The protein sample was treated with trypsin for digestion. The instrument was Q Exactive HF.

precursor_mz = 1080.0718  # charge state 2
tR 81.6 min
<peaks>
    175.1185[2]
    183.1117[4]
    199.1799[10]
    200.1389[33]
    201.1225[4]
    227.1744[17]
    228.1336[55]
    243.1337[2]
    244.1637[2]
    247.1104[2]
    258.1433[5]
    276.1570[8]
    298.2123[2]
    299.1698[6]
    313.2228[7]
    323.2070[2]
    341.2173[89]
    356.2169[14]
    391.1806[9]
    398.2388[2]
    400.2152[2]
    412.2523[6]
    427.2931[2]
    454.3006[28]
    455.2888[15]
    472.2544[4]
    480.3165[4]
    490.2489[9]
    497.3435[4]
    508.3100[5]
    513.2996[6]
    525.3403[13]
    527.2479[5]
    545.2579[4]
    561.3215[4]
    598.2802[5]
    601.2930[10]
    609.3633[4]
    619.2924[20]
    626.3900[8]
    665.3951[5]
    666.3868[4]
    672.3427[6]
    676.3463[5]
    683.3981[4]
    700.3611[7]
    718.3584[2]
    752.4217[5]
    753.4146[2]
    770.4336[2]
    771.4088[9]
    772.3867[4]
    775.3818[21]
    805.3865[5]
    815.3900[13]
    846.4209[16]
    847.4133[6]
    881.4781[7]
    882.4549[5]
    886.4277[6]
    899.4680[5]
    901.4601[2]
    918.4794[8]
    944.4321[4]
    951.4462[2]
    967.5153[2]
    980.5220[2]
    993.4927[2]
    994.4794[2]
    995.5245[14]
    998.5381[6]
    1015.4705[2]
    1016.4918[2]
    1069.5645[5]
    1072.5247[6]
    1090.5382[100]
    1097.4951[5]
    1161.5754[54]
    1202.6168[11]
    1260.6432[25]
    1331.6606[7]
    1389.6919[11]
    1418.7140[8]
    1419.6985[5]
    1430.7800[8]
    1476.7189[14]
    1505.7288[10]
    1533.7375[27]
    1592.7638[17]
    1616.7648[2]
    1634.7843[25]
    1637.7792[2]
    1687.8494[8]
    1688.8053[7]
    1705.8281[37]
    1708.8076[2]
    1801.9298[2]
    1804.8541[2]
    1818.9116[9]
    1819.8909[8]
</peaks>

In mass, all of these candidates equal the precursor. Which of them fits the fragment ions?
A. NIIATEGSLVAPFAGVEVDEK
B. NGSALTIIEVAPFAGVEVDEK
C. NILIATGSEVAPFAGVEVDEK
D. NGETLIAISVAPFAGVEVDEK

C fits best. How many b and y ions does each candidate match? 18 for A, 15 for B, 24 for C and 13 for D.

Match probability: 0.90
Peak annotations:
1090.5382 → y10+
341.2173 → b3+
228.1336 → b2+
1161.5754 → y11+
1705.8281 → y17+
200.1389 → a2+
454.3006 → b4+
1533.7375 → y15+
1260.6432 → y12+
1634.7843 → y16+
775.3818 → y7+
619.2924 → y5+
227.1744 → int IL
846.4209 → y8+
1476.7189 → y14+
525.3403 → b5+
1389.6919 → y13+
199.1799 → int IL-CO
601.2930 → int PFAGVE
490.2489 → y4+
391.1806 → y3+
1818.9116 → y18+
276.1570 → y2+
626.3900 → b6+
313.2228 → a3+
881.4781 → b9-H2O+
1688.8053 → y17-NH3+
998.5381 → b10+
1072.5247 → y10-H2O+
882.4549 → b9-NH3+
258.1433 → y2-H2O+
508.3100 → b5-NH3+
665.3951 → b7-H2O+
752.4217 → b8-H2O+
472.2544 → int PFAGV
497.3435 → a5+
609.3633 → b6-NH3+
666.3868 → b7-NH3+
718.3584 → y6+
770.4336 → b8+
993.4927 → y9+
323.2070 → b3-H2O+
1616.7648 → y16-H2O+
298.2123 → int LIA
753.4146 → b8-NH3+